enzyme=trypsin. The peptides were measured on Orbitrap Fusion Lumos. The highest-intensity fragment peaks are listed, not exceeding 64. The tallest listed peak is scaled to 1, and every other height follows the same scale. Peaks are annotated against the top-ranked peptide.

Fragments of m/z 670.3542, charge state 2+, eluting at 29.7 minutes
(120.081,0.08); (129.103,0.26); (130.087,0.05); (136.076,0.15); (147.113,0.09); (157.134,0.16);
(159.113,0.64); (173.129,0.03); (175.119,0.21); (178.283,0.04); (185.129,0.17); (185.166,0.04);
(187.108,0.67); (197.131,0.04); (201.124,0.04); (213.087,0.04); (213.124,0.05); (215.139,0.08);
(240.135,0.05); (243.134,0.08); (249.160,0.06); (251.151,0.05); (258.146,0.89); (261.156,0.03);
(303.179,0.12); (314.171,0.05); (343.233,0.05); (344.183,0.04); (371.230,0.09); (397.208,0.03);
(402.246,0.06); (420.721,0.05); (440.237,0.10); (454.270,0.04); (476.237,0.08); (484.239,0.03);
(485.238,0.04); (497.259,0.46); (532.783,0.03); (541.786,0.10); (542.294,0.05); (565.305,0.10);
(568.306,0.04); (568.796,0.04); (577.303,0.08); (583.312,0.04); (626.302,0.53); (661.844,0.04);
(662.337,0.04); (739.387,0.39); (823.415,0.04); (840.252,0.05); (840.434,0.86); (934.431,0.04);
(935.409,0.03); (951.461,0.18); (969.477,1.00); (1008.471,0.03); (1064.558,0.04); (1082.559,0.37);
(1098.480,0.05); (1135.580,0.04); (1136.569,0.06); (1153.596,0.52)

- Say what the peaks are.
  175.119 y1; 303.179 y2; 440.237 y3; 497.259 y4; 626.302 y5; 739.387 y6; 840.434 y7; 420.721 y7(2+); 969.477 y8; 485.238 y8(2+); 1082.559 y9; 541.786 y9(2+); 1153.596 y10; 577.303 y10(2+); 187.108 b2; 258.146 b3; 371.230 b4; 823.415 y7-17; 951.461 y8-18; 476.237 y8-18(2+); 1064.558 y9-18; 532.783 y9-18(2+); 1135.580 y10-18; 1136.569 y10-17; 240.135 b3-18; 583.312 b6-18; 159.113 a2; 343.233 a4; 661.844 precursor-17(2+); 157.134 int(AL-28); 185.129 int(AL); 197.131 int(TL-18); 215.139 int(TL); 243.134 int(LE); 314.171 int(ALE); 344.183 int(LET)

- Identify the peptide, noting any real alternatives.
  #1 SVALETLEGHQR, almost certain, 99%

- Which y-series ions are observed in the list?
  y1, y2, y3, y4, y5, y6, y7, y8, y9 and y10.

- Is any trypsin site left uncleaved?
  Zero.

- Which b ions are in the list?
  b2, b3 and b4.

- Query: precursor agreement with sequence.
  The deviation from the calculated m/z of 670.3519 is +3.5 ppm.